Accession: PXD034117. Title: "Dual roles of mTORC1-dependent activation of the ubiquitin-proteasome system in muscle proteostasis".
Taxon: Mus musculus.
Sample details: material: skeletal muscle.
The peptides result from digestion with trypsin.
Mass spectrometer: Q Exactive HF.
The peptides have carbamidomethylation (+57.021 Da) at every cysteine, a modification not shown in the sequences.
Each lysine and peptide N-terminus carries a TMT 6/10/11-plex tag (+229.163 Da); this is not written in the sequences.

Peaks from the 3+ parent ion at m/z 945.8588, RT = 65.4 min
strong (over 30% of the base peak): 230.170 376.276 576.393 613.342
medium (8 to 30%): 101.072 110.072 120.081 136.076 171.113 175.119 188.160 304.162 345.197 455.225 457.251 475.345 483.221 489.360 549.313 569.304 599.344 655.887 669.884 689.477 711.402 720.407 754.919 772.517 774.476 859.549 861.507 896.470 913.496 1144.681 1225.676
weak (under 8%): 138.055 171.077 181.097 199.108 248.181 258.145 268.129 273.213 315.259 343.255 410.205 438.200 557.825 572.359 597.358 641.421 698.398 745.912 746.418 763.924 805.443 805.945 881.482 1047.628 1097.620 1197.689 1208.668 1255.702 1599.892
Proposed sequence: DIRPSDIAQITSTPTSSM(ox)LTVK (confidence 99%)
Elemental formula: C116[13C]8H213N29[15N]2O41S; Calculated monoisotopic mass: 2834.5465 Da; Precursor error: +2.8 ppm; Share of listed intensity explained: 67%; Measured neutral mass: 2834.555 Da
Annotated peaks: tag ion 230.170 | y1 376.276 | b9++ 613.342 | y3 576.393 | y2 475.345 | b6++ 457.251 | y9-CH4SO 1144.681 | b1 345.197 | y4 689.477 | b10++ 669.884 | b9 1225.676 | b6 913.496 | b11++ 720.407 | b11-H2O++ 711.402 | y5-CH4SO 772.517 | b12-H2O++ 754.919 | y6-CH4SO 859.549 | b8++ 549.313 | b6-NH3 896.470 | internal TP-CO 171.113 | Q immonium 101.072 | b8 1097.620 | internal TP 199.108 | y8-CH4SO 1047.628 | b12++ 763.924 | y9 1208.668 | y13++ 805.945 | b3-NH3 597.358 | internal TP-H2O 181.097 | b13-H2O++ 805.443 | a9 1197.689